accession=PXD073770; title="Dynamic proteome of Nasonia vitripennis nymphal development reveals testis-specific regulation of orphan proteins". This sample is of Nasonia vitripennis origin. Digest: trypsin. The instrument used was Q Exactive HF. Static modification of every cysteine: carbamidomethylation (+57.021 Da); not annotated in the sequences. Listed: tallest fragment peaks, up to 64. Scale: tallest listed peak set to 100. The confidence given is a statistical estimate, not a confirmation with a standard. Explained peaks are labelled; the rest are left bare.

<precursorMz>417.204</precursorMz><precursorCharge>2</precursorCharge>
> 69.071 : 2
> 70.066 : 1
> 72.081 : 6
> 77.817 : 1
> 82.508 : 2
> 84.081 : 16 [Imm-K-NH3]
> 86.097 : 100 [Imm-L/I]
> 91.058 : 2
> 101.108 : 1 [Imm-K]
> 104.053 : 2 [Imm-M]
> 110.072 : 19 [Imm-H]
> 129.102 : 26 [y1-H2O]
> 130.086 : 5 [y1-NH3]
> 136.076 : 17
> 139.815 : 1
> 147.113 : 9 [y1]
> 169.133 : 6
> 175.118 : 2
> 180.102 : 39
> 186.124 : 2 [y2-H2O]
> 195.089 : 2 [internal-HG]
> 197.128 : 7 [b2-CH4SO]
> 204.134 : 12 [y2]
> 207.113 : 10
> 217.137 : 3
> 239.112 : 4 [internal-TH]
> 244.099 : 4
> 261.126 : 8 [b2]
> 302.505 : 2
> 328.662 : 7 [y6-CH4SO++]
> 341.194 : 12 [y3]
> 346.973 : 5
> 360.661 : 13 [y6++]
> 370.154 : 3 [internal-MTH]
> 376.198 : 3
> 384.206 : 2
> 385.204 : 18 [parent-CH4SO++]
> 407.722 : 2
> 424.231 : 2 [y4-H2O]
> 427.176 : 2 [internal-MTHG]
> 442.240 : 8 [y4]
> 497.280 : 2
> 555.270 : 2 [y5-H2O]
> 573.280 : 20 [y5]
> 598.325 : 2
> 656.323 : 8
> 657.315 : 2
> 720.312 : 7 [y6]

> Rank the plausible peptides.
IM(+15.99)MTHGK
Certainty: 99%
Also possible: n/a